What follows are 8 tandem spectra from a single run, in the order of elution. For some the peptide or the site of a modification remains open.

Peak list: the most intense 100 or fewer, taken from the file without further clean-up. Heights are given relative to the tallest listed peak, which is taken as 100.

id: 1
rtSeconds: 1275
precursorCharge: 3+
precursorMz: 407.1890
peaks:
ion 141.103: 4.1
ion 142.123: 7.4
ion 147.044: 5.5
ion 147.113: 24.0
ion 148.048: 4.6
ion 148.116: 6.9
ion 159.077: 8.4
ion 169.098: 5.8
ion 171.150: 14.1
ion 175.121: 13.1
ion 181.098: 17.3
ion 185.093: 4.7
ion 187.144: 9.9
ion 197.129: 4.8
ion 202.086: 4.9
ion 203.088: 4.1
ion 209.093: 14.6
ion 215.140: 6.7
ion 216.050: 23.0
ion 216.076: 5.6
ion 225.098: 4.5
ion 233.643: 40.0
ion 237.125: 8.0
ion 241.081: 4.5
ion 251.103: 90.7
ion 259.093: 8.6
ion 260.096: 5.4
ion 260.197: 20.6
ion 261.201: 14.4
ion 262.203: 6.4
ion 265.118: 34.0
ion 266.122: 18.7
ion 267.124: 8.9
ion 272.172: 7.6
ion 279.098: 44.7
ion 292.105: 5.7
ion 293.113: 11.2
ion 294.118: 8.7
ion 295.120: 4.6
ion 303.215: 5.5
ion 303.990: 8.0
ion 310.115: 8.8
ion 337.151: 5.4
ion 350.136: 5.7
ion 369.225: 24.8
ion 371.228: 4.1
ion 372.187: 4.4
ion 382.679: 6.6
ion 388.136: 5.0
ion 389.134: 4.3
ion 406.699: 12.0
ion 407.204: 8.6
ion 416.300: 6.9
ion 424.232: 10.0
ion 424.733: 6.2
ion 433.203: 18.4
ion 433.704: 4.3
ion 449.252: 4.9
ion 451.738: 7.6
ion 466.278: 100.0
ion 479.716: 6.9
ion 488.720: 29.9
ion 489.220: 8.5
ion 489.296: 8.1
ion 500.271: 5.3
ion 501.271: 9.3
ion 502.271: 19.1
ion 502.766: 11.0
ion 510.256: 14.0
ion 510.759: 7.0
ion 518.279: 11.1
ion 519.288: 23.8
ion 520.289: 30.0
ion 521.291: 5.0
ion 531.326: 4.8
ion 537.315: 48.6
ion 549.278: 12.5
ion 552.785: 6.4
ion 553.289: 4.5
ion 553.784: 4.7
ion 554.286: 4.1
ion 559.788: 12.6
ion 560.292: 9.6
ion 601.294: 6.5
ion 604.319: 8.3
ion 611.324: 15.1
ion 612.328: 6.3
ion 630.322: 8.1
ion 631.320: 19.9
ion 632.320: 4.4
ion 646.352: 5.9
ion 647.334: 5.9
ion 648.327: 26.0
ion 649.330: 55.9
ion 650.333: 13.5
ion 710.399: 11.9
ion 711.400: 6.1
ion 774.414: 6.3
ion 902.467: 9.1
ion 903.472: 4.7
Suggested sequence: unassigned

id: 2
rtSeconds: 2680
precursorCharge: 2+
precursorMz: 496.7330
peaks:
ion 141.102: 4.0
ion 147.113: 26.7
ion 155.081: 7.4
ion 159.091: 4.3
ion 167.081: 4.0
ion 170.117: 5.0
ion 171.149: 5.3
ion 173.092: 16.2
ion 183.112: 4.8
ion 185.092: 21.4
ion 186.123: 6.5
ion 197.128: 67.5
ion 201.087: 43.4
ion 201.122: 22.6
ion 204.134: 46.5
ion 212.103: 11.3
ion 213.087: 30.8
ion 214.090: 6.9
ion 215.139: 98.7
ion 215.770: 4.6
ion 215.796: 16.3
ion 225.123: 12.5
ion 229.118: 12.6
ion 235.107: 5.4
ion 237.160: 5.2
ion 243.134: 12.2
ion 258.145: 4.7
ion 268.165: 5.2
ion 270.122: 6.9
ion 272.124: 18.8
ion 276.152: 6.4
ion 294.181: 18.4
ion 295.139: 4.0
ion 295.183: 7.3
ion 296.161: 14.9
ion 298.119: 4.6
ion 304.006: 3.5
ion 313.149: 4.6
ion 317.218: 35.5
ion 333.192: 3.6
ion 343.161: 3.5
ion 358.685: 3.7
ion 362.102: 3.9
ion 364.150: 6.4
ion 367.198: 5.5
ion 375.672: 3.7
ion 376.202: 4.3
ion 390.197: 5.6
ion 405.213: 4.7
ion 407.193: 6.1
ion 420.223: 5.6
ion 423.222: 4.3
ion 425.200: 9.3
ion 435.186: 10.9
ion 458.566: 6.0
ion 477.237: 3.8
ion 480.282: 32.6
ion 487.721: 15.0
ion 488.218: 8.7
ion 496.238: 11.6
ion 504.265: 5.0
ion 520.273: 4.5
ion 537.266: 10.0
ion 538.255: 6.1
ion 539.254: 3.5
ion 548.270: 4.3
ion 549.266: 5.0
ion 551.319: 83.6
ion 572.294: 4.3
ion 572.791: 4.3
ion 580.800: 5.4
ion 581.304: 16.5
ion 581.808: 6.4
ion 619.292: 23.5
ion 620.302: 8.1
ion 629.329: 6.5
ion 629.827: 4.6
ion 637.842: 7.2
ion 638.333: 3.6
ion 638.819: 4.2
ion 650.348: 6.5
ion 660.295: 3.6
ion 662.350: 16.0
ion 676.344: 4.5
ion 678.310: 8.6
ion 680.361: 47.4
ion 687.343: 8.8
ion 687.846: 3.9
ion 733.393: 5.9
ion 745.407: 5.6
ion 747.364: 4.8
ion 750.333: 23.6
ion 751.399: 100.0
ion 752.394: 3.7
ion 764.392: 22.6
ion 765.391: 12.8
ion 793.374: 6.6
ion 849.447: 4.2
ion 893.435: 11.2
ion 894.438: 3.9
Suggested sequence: EIMDDLEK
Assignment confidence: 0.90
Could also be: n/a
Precursor error: -1.8 ppm; Bond coverage: 5 of 7; From protein: DNA mismatch repair protein Msh2 (MSH2, Q3MHE4); Residues: 483-490
Interpreted peaks:
| m/z | ion |
|---|---|
| 147.113 | y1 |
| 215.139 | a2 |
| 225.123 | b2-H2O |
| 243.134 | b2 |
| 258.145 | y2-H2O |
| 276.152 | y2 |
| 375.672 | y6^2+ |
| 504.265 | y4 |
| 619.292 | y5 |
| 750.333 | y6 |
Apparently also in the isolation window: VENLFNEK (2+, m/z 496.76): b2 229.118, b3 343.161, y3 390.197, y4 537.266, y5 650.348, y6 764.392, y7 893.435

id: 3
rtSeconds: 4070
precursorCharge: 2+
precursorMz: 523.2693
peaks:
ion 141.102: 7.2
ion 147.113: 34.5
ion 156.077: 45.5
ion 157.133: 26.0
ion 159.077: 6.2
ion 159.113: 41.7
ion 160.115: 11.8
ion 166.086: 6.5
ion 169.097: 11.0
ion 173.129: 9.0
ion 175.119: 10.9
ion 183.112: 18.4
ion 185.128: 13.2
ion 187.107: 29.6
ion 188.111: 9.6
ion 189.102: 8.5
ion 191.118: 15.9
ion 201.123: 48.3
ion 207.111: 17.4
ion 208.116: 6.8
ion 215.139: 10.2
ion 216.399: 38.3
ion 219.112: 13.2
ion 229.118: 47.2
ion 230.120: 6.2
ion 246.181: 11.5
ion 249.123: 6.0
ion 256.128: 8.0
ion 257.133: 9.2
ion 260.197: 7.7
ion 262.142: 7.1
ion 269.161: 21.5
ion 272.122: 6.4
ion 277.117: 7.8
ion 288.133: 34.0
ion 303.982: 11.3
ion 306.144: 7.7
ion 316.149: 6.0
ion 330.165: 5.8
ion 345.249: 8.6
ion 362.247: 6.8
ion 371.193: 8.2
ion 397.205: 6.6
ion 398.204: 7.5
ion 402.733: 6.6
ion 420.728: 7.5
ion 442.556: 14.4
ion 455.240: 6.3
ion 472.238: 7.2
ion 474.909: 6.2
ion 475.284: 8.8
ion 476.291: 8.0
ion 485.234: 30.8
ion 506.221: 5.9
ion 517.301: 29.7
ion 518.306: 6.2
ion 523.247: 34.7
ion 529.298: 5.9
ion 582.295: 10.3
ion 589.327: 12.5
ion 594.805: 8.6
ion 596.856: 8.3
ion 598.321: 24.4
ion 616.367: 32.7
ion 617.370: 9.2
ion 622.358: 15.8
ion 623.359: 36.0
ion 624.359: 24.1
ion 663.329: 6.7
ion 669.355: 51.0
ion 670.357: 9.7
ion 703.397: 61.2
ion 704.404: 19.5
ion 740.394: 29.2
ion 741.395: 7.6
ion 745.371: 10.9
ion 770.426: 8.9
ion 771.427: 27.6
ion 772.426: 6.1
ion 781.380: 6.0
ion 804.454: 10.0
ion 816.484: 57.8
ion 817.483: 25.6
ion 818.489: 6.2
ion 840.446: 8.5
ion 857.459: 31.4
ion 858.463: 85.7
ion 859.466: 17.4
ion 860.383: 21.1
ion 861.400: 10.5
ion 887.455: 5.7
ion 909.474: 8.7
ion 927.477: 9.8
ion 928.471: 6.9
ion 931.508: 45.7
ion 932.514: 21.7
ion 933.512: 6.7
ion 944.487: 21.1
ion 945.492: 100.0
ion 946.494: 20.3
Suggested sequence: NPMDLNTIK
Assignment confidence: 0.60
Could also be: another sequence or form, 0.40
Interpreted peaks:
| m/z | ion |
|---|---|
| 147.113 | y1 |
| 260.197 | y2 |
| 475.284 | y4 |
| 703.397 | y6 |
| 704.404 | y6 M+1 |

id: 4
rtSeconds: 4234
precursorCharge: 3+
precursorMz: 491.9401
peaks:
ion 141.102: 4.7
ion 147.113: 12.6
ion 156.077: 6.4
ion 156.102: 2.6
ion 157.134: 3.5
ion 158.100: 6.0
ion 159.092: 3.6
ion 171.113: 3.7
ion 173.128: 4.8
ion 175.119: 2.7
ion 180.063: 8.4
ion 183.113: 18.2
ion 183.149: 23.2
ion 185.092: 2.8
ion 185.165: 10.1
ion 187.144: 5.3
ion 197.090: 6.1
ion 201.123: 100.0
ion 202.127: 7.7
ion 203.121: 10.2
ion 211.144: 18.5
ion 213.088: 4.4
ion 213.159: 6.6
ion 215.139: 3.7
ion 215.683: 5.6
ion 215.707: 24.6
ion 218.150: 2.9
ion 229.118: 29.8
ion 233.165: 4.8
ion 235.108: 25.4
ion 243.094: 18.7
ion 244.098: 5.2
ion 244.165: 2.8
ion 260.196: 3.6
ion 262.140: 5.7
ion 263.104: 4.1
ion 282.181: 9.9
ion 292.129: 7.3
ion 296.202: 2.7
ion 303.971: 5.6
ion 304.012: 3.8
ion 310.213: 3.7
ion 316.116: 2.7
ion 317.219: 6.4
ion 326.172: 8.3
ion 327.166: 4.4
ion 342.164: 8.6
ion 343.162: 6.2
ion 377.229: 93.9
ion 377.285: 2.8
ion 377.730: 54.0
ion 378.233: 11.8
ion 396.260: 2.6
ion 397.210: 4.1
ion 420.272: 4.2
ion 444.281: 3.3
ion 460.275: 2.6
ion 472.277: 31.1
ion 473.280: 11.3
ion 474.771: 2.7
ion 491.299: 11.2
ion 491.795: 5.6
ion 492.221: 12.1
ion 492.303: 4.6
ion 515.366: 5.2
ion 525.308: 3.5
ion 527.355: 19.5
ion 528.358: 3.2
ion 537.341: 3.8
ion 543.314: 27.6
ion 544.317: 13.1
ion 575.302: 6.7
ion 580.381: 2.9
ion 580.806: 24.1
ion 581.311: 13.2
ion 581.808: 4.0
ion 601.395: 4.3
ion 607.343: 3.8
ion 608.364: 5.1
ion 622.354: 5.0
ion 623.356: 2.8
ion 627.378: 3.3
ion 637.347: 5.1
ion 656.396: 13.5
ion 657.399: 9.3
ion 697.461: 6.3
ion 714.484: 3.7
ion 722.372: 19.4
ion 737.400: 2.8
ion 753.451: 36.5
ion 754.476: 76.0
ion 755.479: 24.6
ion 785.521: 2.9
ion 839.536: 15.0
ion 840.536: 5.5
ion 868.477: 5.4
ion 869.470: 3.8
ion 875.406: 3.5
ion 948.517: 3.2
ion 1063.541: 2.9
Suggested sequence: VTLPDFNGDVRIK
Assignment confidence: 0.75
Could also be: another sequence or form, 0.25
Interpreted peaks:
| m/z | ion |
|---|---|
| 147.113 | y1 |
| 173.128 | a2 |
| 183.113 | b2-H2O |
| 201.123 | b2 |
| 202.127 | b2 M+1 |
| 260.196 | y2 |
| 474.771 | y8^2+ |
| 515.366 | y4 |
| 580.806 | y10^2+ |
| 581.311 | y10^2+ M+1 |
| 581.808 | y10^2+ M+2 |
| 637.347 | y11^2+ |
| 948.517 | y8 |
Apparently also in the isolation window: IDPLAPLDK (2+, m/z 491.28): b2 229.118, y2 262.140, b3 326.172, y4 472.277, y5 543.314, b6 607.343, y6 656.396, y7 753.451, y8 868.477

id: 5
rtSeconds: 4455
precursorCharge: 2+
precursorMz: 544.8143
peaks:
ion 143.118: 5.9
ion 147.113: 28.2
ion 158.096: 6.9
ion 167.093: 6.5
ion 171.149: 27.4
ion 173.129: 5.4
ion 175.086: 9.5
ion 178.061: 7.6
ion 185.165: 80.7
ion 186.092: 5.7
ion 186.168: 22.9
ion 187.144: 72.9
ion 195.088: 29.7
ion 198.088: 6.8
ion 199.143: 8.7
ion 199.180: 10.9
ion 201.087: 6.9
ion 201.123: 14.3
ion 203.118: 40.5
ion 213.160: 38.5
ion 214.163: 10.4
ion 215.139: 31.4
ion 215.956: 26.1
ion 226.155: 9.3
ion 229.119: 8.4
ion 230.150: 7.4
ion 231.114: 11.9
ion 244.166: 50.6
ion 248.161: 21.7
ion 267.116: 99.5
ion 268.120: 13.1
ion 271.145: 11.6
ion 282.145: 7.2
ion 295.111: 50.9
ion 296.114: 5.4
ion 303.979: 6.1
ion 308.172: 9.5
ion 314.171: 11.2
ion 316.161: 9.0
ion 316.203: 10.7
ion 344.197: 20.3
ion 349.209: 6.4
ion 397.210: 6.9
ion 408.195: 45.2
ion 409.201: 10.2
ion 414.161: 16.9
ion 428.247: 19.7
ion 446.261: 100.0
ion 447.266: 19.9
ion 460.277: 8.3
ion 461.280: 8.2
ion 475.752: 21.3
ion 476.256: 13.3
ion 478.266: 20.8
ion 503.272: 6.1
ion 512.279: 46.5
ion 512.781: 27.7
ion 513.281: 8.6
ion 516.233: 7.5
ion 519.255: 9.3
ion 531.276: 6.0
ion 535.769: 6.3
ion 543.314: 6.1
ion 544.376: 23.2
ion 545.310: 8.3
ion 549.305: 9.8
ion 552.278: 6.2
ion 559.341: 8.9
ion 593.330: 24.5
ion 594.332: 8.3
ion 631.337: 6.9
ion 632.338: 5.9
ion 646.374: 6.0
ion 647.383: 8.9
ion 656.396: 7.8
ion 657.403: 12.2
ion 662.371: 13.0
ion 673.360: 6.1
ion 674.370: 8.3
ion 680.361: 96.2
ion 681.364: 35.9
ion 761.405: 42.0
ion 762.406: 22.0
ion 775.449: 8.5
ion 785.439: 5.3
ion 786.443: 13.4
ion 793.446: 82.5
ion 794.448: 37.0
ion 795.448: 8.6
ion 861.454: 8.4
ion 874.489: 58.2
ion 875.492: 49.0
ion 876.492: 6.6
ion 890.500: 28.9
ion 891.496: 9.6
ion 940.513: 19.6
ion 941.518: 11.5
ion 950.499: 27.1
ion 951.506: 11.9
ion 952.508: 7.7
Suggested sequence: TLISDIEAVK
Assignment confidence: 0.95
Could also be: n/a
Precursor error: +1.4 ppm; Bond coverage: 6 of 9; From protein: Tetraspanin (TSPAN14, A0A3Q1MHM8); Residues: 285-294
Interpreted peaks:
| m/z | ion |
|---|---|
| 147.113 | y1 |
| 187.144 | a2 |
| 215.139 | b2 |
| 314.171 | internal IEA |
| 428.247 | y4-H2O |
| 446.261 | y4 |
| 447.266 | y4 M+1 |
| 559.341 | y5 |
| 674.370 | y6 |
| 761.405 | y7 |
| 762.406 | y7 M+1 |
| 874.489 | y8 |
| 875.492 | y8 M+1 |
| 876.492 | y8 M+2 |
Apparently also in the isolation window: M[Oxidation]FLSFPTTK (2+, m/z 544.28): y2 248.161, b2 295.111, y3 349.209, b3 408.195, y5 593.330, y6 680.361, y7 793.446, y8 940.513

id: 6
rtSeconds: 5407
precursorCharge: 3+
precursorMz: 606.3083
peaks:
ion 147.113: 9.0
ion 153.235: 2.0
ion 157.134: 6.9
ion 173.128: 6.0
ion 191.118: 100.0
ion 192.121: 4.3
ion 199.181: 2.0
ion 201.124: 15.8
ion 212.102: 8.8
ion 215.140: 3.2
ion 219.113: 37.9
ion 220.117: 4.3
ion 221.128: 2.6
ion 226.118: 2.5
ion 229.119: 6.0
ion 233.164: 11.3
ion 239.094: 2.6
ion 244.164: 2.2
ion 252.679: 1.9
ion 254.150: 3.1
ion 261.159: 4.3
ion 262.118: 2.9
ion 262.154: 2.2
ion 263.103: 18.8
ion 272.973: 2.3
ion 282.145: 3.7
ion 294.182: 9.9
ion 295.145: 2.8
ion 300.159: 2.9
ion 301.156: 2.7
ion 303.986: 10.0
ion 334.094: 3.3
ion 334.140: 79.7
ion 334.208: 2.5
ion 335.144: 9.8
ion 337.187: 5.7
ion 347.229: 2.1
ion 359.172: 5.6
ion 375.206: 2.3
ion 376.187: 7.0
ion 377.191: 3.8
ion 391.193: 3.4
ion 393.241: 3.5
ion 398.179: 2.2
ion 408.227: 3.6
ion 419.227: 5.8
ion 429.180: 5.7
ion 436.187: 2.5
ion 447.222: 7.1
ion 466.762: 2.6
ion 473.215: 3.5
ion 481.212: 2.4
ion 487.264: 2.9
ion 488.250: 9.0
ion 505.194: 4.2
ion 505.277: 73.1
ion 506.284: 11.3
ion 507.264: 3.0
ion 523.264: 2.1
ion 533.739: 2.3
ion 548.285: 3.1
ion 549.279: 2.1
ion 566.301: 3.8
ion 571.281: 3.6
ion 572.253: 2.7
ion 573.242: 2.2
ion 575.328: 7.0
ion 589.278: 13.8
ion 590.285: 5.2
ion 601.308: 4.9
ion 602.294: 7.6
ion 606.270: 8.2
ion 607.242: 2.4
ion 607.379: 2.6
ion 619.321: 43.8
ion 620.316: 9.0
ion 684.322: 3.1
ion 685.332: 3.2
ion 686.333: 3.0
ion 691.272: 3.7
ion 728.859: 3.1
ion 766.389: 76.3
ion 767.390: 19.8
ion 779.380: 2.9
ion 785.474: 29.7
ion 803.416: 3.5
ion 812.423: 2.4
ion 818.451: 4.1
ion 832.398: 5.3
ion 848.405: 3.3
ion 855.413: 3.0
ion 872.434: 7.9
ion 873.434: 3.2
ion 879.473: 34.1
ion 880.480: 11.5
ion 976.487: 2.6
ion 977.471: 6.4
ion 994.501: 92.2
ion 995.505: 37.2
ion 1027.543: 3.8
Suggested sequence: no peptide assigned
Several fragments fit a peptide of similar m/z: AFDLFNPNFK (2+, m/z 606.81): y1 147.113, b2 219.113, y2 294.182, b3 334.140, y3 408.227, b4 447.222, y4 505.277, y5 619.321, y6 766.389, y7 879.473, y8 994.501

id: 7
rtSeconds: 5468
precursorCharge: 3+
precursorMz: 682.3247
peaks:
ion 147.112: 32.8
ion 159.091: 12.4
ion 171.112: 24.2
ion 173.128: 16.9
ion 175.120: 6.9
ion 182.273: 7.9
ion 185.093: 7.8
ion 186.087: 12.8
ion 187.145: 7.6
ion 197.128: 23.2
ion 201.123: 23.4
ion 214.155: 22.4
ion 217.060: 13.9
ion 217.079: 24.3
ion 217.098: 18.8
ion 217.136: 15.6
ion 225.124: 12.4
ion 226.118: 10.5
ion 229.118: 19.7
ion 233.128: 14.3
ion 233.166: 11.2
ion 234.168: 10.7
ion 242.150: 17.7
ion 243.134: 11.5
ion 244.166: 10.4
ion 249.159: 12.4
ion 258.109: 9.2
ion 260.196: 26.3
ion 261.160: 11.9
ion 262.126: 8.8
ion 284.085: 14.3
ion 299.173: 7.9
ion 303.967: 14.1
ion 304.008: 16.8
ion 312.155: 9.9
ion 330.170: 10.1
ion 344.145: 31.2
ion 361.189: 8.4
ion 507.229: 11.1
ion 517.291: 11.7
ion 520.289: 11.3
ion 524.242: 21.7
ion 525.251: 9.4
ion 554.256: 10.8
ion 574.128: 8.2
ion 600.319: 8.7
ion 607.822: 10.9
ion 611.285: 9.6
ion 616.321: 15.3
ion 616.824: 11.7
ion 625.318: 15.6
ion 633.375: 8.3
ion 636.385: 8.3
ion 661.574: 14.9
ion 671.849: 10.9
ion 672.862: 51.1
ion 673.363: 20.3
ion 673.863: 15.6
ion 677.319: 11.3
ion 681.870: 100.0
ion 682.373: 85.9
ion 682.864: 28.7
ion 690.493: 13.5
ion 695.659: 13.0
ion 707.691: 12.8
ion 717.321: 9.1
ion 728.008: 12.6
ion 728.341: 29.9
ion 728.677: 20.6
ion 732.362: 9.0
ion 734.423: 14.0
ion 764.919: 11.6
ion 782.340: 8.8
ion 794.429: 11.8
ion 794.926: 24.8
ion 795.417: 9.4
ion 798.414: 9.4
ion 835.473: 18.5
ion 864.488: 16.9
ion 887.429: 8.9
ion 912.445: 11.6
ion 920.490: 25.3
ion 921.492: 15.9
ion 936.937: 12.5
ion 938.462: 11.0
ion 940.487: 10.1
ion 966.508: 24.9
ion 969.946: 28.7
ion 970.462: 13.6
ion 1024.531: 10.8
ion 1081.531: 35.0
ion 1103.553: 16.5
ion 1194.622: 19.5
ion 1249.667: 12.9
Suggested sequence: unassigned

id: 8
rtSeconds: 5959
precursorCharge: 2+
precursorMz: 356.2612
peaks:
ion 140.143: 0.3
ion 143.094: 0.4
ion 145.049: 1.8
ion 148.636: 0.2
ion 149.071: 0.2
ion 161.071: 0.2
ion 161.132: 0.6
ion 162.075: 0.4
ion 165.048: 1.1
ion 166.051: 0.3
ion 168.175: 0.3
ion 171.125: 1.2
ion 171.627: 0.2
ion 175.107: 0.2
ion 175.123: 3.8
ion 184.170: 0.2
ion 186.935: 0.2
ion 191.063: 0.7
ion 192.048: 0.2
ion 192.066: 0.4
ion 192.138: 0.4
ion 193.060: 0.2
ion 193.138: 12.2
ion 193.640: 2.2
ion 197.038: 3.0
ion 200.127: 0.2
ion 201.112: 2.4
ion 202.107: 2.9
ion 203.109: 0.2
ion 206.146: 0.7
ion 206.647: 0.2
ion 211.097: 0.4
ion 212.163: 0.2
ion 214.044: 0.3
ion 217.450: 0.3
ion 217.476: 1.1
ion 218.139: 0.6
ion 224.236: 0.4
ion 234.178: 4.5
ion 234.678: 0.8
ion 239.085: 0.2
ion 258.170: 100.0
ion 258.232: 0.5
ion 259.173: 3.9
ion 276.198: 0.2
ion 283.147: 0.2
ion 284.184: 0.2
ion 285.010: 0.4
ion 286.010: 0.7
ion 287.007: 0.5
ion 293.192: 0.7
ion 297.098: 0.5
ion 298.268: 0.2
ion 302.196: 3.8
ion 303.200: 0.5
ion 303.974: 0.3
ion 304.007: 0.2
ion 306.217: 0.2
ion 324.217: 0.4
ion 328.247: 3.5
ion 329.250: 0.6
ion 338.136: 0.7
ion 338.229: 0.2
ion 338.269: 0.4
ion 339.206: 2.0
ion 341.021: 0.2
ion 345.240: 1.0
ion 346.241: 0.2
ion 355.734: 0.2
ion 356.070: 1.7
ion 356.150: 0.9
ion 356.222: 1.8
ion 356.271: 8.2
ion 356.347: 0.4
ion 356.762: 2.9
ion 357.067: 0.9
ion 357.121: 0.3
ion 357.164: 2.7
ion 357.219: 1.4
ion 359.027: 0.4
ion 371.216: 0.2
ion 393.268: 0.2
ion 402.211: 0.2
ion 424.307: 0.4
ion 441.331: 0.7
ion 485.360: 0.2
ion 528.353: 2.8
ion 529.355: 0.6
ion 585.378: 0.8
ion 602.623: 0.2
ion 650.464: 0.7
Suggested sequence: no reliable match

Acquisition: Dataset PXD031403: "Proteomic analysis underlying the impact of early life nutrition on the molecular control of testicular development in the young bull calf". Taxon: Bos taurus. Recorded for this sample: material: testes parenchyma. Digest: trypsin. MS2 spectra: HCD, acquired on Q Exactive.